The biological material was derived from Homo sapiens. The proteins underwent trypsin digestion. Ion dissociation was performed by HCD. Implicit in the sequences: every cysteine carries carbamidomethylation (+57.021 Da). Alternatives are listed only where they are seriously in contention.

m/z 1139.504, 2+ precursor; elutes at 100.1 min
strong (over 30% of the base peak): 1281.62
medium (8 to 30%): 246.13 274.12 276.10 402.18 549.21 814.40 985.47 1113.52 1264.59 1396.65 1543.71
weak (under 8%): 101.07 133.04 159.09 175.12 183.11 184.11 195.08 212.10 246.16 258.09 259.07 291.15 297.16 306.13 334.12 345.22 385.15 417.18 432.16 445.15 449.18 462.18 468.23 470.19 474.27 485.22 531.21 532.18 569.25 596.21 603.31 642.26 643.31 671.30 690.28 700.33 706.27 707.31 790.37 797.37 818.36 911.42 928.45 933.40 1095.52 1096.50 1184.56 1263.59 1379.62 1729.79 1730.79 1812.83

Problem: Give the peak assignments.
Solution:
175.12 → y1 +R
246.16 → y2 +A
345.22 → y3 +V
474.27 → y4 +E
603.31 → y5 +E
814.40 → y7 +PN
928.45 → y8 +N
985.47 → y9 +G
1113.52 → y10 +Q
1184.56 → y11 +A
1281.62 → y12 +P
1396.65 → y13 +D
1543.71 → y14 +F
1729.79 → y15 +W
274.12 → b2 +CI
402.18 → b3 +Q
549.21 → b4 +M[Oxidation]
700.33 → y6-NH3
797.37 → y7-NH3
911.42 → y8-NH3
1095.52 → y10-H2O
1096.50 → y10-NH3
1263.59 → y12-H2O
1264.59 → y12-NH3
1379.62 → y13-NH3
1812.83 → y16-CH4SO
385.15 → b3-NH3
485.22 → b4-CH4SO
531.21 → b4-H2O
671.30 → b5-CH4SO
933.40 → b7-CH4SO
133.04 → a1
246.13 → a2
184.11 → int(NP-CO)
212.10 → int(NP)
276.10 → int(QM[Oxidation])
297.16 → int(PAQ)
306.13 → int(M[Oxidation]W-CO)
334.12 → int(M[Oxidation]W)
449.18 → int(WFD)
462.18 → int(QM[Oxidation]W)
470.19 → int(PNEE)
569.25 → int(PNEEV)
596.21 → int(M[Oxidation]WFD)
101.07 → imm(Q)
159.09 → imm(W)
1730.79 → y15 iso1

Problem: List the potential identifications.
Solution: CIQM[Oxidation]WFDPAQGNPNEEVAR
Confidence: 99%
Alternative assignments: none found

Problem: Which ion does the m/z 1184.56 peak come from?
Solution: m/z 1184.56 represents y11, namely the last 11 residues (AQGNPNEEVAR), charge 1+.

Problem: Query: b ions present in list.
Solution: b2, b3 and b4.